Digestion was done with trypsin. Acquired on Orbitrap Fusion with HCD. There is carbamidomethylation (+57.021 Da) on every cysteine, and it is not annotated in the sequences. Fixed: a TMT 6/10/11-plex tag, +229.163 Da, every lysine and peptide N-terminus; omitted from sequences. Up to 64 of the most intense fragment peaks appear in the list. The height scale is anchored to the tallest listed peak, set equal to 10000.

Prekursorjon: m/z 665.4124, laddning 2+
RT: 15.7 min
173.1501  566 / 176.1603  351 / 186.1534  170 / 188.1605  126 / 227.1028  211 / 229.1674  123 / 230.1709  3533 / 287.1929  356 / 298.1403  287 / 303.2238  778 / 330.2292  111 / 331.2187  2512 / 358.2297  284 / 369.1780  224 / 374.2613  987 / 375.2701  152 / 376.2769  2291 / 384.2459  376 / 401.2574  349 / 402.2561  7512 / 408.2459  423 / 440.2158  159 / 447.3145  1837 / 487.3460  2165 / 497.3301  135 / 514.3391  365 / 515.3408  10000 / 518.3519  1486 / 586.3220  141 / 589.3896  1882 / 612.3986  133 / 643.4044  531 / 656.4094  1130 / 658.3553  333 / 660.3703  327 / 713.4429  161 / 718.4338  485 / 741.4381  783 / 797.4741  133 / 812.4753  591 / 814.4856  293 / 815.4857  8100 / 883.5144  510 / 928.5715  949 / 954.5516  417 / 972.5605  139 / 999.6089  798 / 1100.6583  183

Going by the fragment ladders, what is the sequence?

Precursor m/z 665.4124 at 2+ works out to 1328.810 Da neutral mass.

y series, C-terminal residue first, counted from water plus a proton (19.018):
y1 376.2769: +357.2591 = K(+229.16)
y2 447.3145: +71.0376 = A
y3 518.3519: +71.0374 = A
y4 589.3896: +71.0377 = A
y5 718.4338: +129.0442 = E
y6 815.4857: +97.0519 = P
y7 928.5715: +113.0858 = L/I
y8 999.6089: +71.0374 = A
Subtracting the last y ion from MH+: 330.21 = T with the terminal +229.16

Series: b; read from: N-terminus; start: a proton (1.007):
b1 331.2187: +330.2114 = T with the terminal +229.16
b2 402.2561: +71.0374 = A
b3 515.3408: +113.0847 = L/I
b4 612.3986: +97.0578 = P
b5 741.4381: +129.0395 = E
b6 812.4753: +71.0372 = A
b7 883.5144: +71.0391 = A
b8 954.5516: +71.0372 = A
From: last b ion; to: whole peptide (MH+ - H2O); difference: 357.26 = K(+229.16)

Sequence matched: TALPEAAAK (theoretical mass 1328.807 Da). The steps do not tell L from I, so the letters chosen there are not shown by the ladders.

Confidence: 99%
Labelled peaks: 227.10 is int PE, 230.17 is cleaved tag, 298.14 is int PEA, 303.22 is a1, 331.22 is b1, 369.18 is int PEAA, 374.26 is a2, 376.28 is y1, 384.25 is b2-H2O, 402.26 is b2, 408.25 is y6 2+, 440.22 is int PEAAA, 447.31 is y2, 487.35 is a3, 497.33 is b3-H2O, 515.34 is b3, 518.35 is y3, 589.39 is y4, 612.40 is b4, 656.41 is p-H2O 2+, 713.44 is a5, 718.43 is y5, 741.44 is b5, 797.47 is y6-H2O, 812.48 is b6, 815.49 is y6, 883.51 is b7, 928.57 is y7, 954.55 is b8, 999.61 is y8